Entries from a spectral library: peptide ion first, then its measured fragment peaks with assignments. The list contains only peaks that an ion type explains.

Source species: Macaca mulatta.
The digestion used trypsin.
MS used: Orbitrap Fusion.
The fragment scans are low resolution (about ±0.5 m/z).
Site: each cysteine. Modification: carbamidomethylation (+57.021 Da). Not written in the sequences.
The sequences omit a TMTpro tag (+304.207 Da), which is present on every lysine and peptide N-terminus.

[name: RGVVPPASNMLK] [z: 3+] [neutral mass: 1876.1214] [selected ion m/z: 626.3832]
mass       intensity  ion
657.3      999        b10++
591.8      729        b9++
564.4      694        y2
451.3      657        y1
620.5      636        p-H2O+++
713.9      498        b11++
581.3      489        y8++
716.5      359        b4
534.8      237        b8++
565.3      220        y2 isotope
695.4      209        y3
809.5      140        y4
717.5      137        b4 isotope
617.3      136        b3
698.5      129        b4-H2O
491.3      113        b7++
981.6      80         b7
896.4      59         y5
452.3      59         y1 isotope
$$$$
Confidence: secure

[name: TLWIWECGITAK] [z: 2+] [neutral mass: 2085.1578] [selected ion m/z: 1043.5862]
mass       intensity  ion
1268.6     999        y8
818.5      779        b4
705.4      555        b3
1269.6     484        y8 isotope
1004.5     481        b5
623.3      466        y3
953.4      451        y6
1381.7     448        y9
1133.6     431        b6
819.5      404        b4 isotope
1082.6     377        y7
1382.7     350        y9 isotope
1464.7     345        b9 isotope
1463.7     342        b9
451.3      336        y1
1567.8     300        y10
1134.6     272        b6 isotope
793.5      257        y5
519.3      244        b2
1005.5     227        b5 isotope
522.3      226        y2
954.5      218        y6 isotope
1568.9     209        y10 isotope
706.4      198        b3 isotope
1565.8     159        b10 isotope
1083.4     153        y7 isotope
406.3      147        b1
677.4      146        a3
624.3      146        y3 isotope
1034.5     145        p-H2O++
1681.7     133        y11 isotope
1293.6     132        b7
794.4      132        y5 isotope
1564.8     131        b10
1617.8     128        b11-H2O
790.4      125        a4
1680.8     122        y11
1294.7     119        b7 isotope
1350.6     110        b8
1351.7     101        b8 isotope
$$$$
Confidence: secure

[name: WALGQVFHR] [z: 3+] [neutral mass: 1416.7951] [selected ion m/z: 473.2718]
mass       intensity  ion
675.4      999        b3
459.2      897        y3
562.3      855        b2
558.3      673        y4
372.2      492        y6++
743.4      413        y6
622.3      221        b8++
563.3      209        b2 isotope
860.4      206        b5
467.5      195        p-H2O+++
464.7      189        y8++
559.2      177        y4 isotope
732.4      169        b4
686.4      167        y5
428.7      157        y7++
312.2      129        y2
366.7      95         b4++
861.5      94         b5 isotope
733.4      74         b4 isotope
480.2      60         b6++
491.3      52         b1
959.5      46         b6
1106.6     37         b7
$$$$
Confidence: secure